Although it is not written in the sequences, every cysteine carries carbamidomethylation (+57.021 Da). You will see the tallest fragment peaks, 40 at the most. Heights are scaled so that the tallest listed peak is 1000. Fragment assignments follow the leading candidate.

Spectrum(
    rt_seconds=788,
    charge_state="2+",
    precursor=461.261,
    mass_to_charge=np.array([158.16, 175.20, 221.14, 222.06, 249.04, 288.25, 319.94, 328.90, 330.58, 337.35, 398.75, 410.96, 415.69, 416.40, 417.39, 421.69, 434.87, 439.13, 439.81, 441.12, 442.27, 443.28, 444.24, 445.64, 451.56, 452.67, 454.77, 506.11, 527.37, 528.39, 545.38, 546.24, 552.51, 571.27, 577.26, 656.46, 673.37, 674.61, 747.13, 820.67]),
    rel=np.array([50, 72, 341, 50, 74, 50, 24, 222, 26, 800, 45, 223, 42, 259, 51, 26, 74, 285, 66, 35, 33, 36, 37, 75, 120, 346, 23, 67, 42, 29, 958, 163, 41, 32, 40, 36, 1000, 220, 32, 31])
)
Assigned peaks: [(175.20, "y1 +R"), (288.25, "y2 +L"), (416.40, "y3 +Q"), (545.38, "y4 +E"), (673.37, "y5 +K"), (337.35, "y5++"), (820.67, "y6 +F"), (410.96, "y6++"), (249.04, "b2 +TF"), (506.11, "b4 +KE"), (158.16, "y1-NH3"), (527.37, "y4-H2O"), (656.46, "y5-NH3"), (221.14, "a2"), (452.67, "precursor-H2O++"), (417.39, "y3 isotope"), (546.24, "y4 isotope")]
Matches: {"TFKEQLR": "very strong"}
Chemical formula: C41H68N12O12 | Matched intensity: 74% | Measured neutral mass: 920.507 Da | Order not fixed by the main ion series: none

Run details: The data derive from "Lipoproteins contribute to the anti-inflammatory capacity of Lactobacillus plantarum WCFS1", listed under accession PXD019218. Taxonomy: Lactiplantibacillus plantarum WCFS1. The sample: strain: WCFS1; material: culture supernatant proteins; medium: chemically defined medium; extract: TCA precipitation, SDS-PAGE gel slices; genotype: lgt deletion mutant; fraction: gel slice 2. Enzyme used for proteolysis: trypsin. Note that the data were acquired on LTQ Orbitrap with CID fragmentation. MS2 resolution: low (0.5 m/z tolerance).